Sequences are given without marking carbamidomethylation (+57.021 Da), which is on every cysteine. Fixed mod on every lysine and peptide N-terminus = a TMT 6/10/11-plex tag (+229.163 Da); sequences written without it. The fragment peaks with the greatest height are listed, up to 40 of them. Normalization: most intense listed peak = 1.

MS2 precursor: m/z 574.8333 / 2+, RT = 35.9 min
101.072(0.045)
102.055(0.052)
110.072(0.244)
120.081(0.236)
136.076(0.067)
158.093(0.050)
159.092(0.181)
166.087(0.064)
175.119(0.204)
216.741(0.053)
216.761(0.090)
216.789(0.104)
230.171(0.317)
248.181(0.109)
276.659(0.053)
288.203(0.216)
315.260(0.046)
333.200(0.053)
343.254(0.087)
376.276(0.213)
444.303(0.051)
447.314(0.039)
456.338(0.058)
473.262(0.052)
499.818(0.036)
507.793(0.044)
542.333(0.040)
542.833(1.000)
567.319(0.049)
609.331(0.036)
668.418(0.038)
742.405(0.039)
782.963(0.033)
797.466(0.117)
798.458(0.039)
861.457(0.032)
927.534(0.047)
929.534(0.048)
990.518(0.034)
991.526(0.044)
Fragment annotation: y1 +R (175.119), y2 +I (288.203), b1 +I (343.254), b2 +L (456.338), b5 +M(ox)EE (861.457), y1-NH3 (158.093), y6-CH4SO (742.405), b4-CH4SO (668.418), b5-CH4SO (797.466), a1 (315.260), parent-CH4SO²⁺ (542.833), imm. E (102.055), whole tag (230.171)
Candidate: ILM(ox)EEIR
Confidence: 70%
Lower-ranked matches: LLM(ox)EELR 25%
Precursor neutral mass: 1147.652 Da

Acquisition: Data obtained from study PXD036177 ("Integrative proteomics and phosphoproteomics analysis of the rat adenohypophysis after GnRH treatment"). The sample originates from Rattus norvegicus. Conditions of this sample: material: adenohypophysis; multiplexed conditions: negative control and GnRH (gonadorelin) treated. Proteins were cut into peptides with trypsin. Precursors were fragmented using HCD; instrument: Q Exactive HF.